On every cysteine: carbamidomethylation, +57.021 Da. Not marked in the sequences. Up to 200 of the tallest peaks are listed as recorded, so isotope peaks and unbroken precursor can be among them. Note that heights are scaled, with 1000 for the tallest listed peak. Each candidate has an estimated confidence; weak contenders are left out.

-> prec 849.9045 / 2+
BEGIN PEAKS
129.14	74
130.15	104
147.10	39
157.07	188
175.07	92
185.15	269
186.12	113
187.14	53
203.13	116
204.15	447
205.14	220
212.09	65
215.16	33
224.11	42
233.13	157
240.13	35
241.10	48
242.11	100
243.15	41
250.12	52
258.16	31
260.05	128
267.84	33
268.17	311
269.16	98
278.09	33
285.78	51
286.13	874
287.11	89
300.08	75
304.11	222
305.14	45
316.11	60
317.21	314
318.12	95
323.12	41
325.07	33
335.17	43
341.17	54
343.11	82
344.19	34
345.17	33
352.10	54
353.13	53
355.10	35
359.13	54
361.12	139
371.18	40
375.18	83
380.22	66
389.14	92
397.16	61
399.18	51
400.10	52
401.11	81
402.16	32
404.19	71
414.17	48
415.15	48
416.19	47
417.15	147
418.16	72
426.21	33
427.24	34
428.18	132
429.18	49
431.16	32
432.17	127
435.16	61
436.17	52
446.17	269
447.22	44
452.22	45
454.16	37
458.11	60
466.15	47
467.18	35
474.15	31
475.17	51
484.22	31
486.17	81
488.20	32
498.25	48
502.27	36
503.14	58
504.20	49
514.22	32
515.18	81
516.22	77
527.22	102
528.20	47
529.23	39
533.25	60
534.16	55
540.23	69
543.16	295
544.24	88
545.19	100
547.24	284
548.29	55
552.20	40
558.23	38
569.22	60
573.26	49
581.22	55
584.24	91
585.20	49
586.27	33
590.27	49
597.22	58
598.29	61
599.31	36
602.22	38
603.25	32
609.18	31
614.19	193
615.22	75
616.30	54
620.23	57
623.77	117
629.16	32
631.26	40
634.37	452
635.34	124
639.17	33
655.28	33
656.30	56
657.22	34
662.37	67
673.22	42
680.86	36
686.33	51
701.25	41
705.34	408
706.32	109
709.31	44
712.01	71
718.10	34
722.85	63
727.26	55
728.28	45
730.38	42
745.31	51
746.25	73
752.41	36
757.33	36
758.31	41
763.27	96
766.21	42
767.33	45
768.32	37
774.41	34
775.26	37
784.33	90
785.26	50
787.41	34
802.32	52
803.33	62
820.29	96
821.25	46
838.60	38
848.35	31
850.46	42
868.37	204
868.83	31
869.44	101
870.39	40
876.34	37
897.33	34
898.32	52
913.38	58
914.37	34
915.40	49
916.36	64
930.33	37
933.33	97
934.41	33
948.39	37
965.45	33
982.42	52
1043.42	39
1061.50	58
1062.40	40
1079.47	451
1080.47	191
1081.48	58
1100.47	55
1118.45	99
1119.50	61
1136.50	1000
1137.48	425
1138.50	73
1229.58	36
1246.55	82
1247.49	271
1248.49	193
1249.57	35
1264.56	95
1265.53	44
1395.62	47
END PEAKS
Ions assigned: 147.10 = y1; 175.07 = a2; 185.15 = b2-H2O; 203.13 = b2; 204.15 = y2; 286.13 = b3-H2O; 304.11 = b3; 317.21 = y3; 417.15 = b4-H2O; 428.18 = y4-H2O; 435.16 = b4; 446.17 = y4; 447.22 = y4 isotope; 545.19 = b5-H2O; 547.24 = y5; 548.29 = y5 isotope; 602.22 = b6-H2O; 620.23 = b6; 634.37 = y6; 635.34 = y6 isotope; 705.34 = y7; 706.32 = y7 isotope; 868.37 = y8; 965.45 = y9-NH3; 982.42 = y9; 1061.50 = y10-H2O; 1079.47 = y10; 1080.47 = y10 isotope; 1136.50 = y11; 1137.48 = y11 isotope; 1246.55 = y12-H2O; 1264.56 = y12; 1265.53 = y12 isotope; 1395.62 = y13
Suggested sequence: TTTMQGPNYASTEIGK
Match probability: 0.99
PTMs: none | Molecular formula: C71H115N19O27S | Theoretical neutral mass: 1697.7931 Da | Error: +0.8 ppm | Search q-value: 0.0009 | From protein: Phycocyanin, alpha subunit (Tery_5048, Q10UW8) | Precursor neutral mass: 1697.794 Da | Cleavage: one end was not made by the enzyme | Order not shown by the fragments: none

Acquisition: The sample originates from Trichodesmium erythraeum IMS101. Experimental condition: strain: IMS101. Digested with trypsin. Instrument used: Orbitrap Fusion. Fragment masses are of low resolution, good to about 0.5 m/z.